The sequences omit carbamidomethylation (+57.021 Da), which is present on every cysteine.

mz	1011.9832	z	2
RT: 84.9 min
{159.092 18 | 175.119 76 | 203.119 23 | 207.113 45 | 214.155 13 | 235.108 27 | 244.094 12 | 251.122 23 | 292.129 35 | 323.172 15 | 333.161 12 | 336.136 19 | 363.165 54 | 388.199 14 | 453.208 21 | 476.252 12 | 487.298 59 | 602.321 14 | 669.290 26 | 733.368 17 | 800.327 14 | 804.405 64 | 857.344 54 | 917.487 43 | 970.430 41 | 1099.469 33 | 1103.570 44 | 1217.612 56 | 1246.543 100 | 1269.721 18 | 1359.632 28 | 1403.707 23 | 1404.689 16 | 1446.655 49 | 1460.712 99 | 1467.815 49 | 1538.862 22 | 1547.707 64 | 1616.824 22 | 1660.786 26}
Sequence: FMGAGVGWNWIAMDQAIR
Confidence in the match: near certain
PTMs: none
Formula: C92H135N25O23S2
Theoretical neutral mass: 2021.9604 Da
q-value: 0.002
Protein: 3-oxoacyl-[acyl-carrier-protein] synthase 1 (SAMN04488557_3439, A0A1I7NTR8)
Precursor neutral mass: 2021.952 Da
Assigned peaks: immonium W (159.092); y1 (175.119); internal-DQ (244.094); a2 (251.122); b3 (336.136); y4 (487.298); y5 (602.321); y6 (733.368); y7 (804.405); y8 (917.487); y9 (1103.570); y10 (1217.612); y12 (1460.712)
Probably mixed in: AYQITSIFELGMSEYDR (2+), giving b2 (235.108); b3 (363.165); y3 (453.208); b4 (476.252); y5 (669.290); y6 (800.327); y7 (857.344); y8 (970.430); y9 (1099.469); y10 (1246.543); y11 (1359.632); y12 (1446.655); y13 (1547.707); y14 (1660.786)

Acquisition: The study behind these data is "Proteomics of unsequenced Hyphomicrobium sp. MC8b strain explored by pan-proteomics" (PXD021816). The sample derives from Hyphomicrobium sp. MC8b. Experimental condition: strain: MC8b; material: cells; medium: mineral minimal medium; time: exponential phase; genome: PRJEB40967. Enzyme used for proteolysis: trypsin. Which instrument? Q Exactive HF.